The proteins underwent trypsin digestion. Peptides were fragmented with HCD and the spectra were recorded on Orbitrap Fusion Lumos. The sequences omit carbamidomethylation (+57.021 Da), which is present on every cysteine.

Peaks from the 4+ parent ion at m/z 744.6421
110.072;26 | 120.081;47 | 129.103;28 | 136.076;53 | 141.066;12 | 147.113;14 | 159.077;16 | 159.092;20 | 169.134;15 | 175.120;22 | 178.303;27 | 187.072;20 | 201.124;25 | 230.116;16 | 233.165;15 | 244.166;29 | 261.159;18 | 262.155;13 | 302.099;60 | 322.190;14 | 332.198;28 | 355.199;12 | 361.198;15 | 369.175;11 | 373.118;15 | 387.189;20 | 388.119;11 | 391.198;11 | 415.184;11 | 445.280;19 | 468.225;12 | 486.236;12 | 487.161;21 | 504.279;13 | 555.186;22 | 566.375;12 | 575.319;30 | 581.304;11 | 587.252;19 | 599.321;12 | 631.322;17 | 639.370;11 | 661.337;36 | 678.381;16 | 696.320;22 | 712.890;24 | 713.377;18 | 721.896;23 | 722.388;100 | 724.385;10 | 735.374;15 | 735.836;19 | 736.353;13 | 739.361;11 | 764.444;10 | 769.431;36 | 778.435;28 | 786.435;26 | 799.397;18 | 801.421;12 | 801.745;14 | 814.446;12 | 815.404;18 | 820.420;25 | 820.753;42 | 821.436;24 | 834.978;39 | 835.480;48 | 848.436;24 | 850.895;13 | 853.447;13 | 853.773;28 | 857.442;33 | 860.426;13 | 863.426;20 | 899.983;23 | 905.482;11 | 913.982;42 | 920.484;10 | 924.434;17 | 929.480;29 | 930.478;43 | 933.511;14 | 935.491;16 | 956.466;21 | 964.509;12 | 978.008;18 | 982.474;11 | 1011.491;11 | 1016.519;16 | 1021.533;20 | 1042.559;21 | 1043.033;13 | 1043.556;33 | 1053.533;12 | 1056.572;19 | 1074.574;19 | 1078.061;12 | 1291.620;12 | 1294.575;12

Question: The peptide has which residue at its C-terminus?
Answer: R (arginine).

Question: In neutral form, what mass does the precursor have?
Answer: The neutral mass is 2974.539 Da, from (m/z − 1.00728) × 4.

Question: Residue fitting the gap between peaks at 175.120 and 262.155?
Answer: The interval measures 87.035 and matches serine (S), residue mass 87.032.

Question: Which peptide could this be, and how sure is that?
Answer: VGVEAVRPEHPLASLLPCDNVFAIESR
P(correct): 0.99

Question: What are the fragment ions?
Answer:
  175.120 y1
  262.155 y2
  391.198 y3
  504.279 y4
  575.319 y5
  722.388 y6
  935.491 y8
  1074.574 b10
  678.381 b13^2+
  721.896 b14^2+
  778.435 b15^2+
  834.978 b16^2+
  1078.061 b20^2+
  905.482 b25^3+
  920.484 b9-NH3
  1056.572 b10-H2O
  712.890 b14-H2O^2+
  713.377 b14-NH3^2+
  769.431 b15-H2O^2+
  129.103 a2
  332.198 int(FAI)
  373.118 int(PCD)
  487.161 int(PCDN)
  110.072 H immonium
  120.081 F immonium
  835.480 b16^2+ isotope

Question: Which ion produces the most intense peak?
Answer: It is y6 at m/z 722.388: the last 6 residues (FAIESR), charge 1+.